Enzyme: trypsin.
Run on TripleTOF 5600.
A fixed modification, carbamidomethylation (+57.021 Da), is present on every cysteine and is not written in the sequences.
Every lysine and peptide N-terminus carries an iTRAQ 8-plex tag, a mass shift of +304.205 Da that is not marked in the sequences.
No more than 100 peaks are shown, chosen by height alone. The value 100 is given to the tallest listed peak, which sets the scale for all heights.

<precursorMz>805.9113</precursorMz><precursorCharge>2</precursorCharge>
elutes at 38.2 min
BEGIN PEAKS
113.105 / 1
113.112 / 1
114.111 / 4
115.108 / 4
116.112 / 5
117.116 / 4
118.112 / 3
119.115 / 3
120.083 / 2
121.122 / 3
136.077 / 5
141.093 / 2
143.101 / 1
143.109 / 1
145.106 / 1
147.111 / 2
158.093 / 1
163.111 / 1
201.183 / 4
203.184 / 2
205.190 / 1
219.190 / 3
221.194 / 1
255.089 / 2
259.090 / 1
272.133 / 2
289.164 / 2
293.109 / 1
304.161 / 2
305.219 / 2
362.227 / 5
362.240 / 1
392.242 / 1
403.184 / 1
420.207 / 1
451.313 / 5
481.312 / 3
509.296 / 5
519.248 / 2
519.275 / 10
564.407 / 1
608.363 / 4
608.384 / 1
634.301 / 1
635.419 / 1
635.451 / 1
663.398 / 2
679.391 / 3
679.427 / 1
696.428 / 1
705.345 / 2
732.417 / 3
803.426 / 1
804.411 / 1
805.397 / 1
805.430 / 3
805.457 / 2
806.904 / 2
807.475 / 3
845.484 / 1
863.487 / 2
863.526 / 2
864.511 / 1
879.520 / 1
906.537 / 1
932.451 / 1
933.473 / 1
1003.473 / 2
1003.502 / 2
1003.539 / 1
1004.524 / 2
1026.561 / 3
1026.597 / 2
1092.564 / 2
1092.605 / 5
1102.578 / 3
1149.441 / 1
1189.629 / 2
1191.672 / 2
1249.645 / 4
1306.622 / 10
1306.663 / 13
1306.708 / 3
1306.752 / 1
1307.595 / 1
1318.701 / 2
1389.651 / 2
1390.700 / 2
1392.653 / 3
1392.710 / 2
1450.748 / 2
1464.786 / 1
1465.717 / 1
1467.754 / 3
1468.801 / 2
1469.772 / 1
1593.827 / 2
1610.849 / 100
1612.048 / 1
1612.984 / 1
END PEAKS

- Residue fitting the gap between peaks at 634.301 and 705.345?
  Gap 71.044: alanine (A), residue mass 71.037.

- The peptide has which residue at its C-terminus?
  Residue: arginine (R).

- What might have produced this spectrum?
  1. GFVAQVADVMGGR, 99%

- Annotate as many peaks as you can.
  y3+ = 289.164; y4+ = 420.207; y5+ = 519.275; y6+ = 634.301; y7+ = 705.345; y9+ = 932.451; y10+ = 1003.502; y11+ = 1102.578; y12+ = 1249.645; b1+ = 362.240; b2+ = 509.296; b3+ = 608.363; b4+ = 679.427; b6+ = 906.537; b8+ = 1092.605; b9+ = 1191.672; y1-NH3+ = 158.093; y3-NH3+ = 272.133; y4-NH3+ = 403.184; a2+ = 481.312; intact tag = 305.219; tag reporter = 113.105; tag reporter = 113.112; tag reporter = 114.111; tag reporter = 115.108; tag reporter = 116.112; tag reporter = 117.116; tag reporter = 118.112; tag reporter = 119.115; tag reporter = 121.122
Likely also present: STGISLYYEMSDEALK, charge 3, m/z 805.74; its peaks: y2+ = 564.407; y3+ = 635.451; b4+ = 663.398; b6+ = 863.526; y5+ = 879.520; b9+ = 1318.701